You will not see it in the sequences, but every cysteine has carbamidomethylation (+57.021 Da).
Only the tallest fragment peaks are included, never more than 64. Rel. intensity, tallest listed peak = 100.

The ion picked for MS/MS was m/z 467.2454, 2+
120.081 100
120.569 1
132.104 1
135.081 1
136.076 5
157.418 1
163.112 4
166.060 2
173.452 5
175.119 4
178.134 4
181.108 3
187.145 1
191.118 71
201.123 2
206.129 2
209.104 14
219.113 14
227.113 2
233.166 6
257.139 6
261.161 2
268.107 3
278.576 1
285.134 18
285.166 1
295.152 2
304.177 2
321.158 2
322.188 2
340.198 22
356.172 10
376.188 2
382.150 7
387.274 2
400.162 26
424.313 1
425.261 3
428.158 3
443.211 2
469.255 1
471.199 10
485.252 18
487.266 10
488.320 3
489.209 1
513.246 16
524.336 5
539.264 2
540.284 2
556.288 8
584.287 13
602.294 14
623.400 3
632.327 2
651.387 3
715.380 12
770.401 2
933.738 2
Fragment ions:
132.104 y1
340.198 y3
487.266 y4
602.294 y5
715.380 y6
219.113 b2
322.188 y3-18
469.255 y4-18
584.287 y5-18
191.118 a2
181.108 int. HA-28
209.104 int. HA
233.166 int. FL-28
257.139 int. FH-28
261.161 int. FL
285.134 int. FH
356.172 int. FHA
376.188 int. FLD
400.162 int. DFH
471.199 int. DFHA
513.246 int. LDFH
120.081 immonium F
Rank 1: AFLDFHAL (prob. 98%)
Modifications: none; Monoisotopic mass: 932.4756 Da; Matched intensity: 77%; Cleavages seen: 5 of 7; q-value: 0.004; Source protein: Prostaglandin E synthase 2 (PTGES2, Q9H7Z7); Species: Homo sapiens; Observed mass: 932.476 Da; Peptide ends: one end was not made by the enzyme; Residues the ladder does not order: A1-F2, H6-A7

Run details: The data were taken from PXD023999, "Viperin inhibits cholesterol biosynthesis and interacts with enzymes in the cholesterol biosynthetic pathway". The sample was taken from Homo sapiens. Sample conditions: strain: HEK293T; material: cells; genotype: 3x-FLAG-viperin overexpression; treatment: anti-FLAG pull-down; extract: anti-FLAG immunoprecipitation. The proteins were cleaved with trypsin. Acquisition details: instrument Orbitrap Fusion, fragmentation HCD.